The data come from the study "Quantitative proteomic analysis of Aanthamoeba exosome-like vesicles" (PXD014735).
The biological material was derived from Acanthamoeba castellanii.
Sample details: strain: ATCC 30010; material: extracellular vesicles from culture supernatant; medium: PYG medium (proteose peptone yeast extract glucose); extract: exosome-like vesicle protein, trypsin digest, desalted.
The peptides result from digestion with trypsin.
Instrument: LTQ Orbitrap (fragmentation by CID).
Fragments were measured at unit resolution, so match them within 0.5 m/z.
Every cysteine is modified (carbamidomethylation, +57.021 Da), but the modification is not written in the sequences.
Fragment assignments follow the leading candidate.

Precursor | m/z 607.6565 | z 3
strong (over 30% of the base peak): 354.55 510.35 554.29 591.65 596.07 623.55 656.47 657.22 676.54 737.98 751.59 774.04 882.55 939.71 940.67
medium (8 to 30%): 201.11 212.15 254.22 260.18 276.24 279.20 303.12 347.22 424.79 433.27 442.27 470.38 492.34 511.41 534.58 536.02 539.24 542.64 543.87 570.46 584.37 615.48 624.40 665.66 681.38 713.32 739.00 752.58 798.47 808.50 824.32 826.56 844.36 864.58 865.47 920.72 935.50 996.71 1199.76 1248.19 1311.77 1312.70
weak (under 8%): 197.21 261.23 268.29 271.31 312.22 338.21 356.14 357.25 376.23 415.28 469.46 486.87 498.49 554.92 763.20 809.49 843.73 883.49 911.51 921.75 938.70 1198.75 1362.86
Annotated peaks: 276.24 is y2 +TR | 347.22 is y3 +A | 510.35 is y4 +Y | 623.55 is y5 +L | 312.22 is y5^2+ | 751.59 is y6 +Q | 376.23 is y6^2+ | 882.55 is y7 +M | 498.49 is y8^2+ +I | 554.92 is y9^2+ +L | 356.14 is b3 +INQ | 469.46 is b4 +L | 584.37 is b5 +D | 713.32 is b6 +E | 826.56 is b7 +L | 939.71 is b8 +I | 470.38 is b8^2+ | 536.02 is b9^2+ +M | 1198.75 is b10 +Q | 1311.77 is b11 +L | 656.47 is b11^2+ | 737.98 is b12^2+ +Y | 824.32 is b14^2+ +AT | 492.34 is y4-H2O | 338.21 is b3-H2O | 808.50 is b7-H2O | 511.41 is y4 isotope | 624.40 is y5 isotope | 752.58 is y6 isotope | 883.49 is y7 isotope | 940.67 is b8 isotope | 1312.70 is b11 isotope
Interpretation: INQLDELIMQLYATR, uncertain, 50% or INQLDELLMQLYATR, uncertain, 50%
These differ only by I and L, which have the same mass.